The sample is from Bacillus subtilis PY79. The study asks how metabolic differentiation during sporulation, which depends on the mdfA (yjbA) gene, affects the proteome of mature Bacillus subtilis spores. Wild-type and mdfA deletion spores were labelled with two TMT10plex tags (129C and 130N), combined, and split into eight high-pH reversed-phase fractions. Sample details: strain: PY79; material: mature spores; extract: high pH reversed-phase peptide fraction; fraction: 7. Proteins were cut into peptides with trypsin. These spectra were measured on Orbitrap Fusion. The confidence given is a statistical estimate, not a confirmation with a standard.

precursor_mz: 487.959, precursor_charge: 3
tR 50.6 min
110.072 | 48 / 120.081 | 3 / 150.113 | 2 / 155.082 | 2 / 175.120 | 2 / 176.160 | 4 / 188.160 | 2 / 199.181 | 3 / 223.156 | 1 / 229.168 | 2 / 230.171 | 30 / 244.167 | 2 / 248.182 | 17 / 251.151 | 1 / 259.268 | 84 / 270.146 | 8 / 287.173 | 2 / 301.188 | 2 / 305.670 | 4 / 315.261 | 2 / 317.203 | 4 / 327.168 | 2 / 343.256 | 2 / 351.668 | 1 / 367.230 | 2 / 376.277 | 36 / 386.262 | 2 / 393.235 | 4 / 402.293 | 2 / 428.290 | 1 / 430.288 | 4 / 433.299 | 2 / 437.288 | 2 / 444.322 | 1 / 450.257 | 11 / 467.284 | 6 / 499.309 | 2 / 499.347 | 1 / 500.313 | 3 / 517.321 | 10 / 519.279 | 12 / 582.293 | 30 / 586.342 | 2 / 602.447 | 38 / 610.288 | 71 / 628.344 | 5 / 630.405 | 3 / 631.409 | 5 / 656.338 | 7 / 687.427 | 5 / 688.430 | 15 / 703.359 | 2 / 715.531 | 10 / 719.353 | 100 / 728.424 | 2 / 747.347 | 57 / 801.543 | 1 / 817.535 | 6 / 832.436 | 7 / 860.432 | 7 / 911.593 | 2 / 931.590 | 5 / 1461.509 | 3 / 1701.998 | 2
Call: [TMT6plex]-YGC[Carbamidomethyl]HLILK[TMT6plex]
Probability correct: 0.99
Chemical formula: C62[13C]8H114N14[15N]2O15S
Calculated mass: 1460.8579 Da
Bonds covered: 6 of 7
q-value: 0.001
Source protein: Putative competence-damage inducible protein (cinA, P46323)
Protein's organism: Bacillus subtilis
Residues whose order the peaks leave open: none
Annotation: 110.072 immonium H | 223.156 int. HL-CO | 230.171 whole tag | 251.151 int. HL | 376.277 y1 | 393.235 b1 | 450.257 b2 | 582.293 a3 | 602.447 y3 | 610.288 b3 | 715.531 y4 | 719.353 a4 | 747.347 b4 | 832.436 a5 | 860.432 b5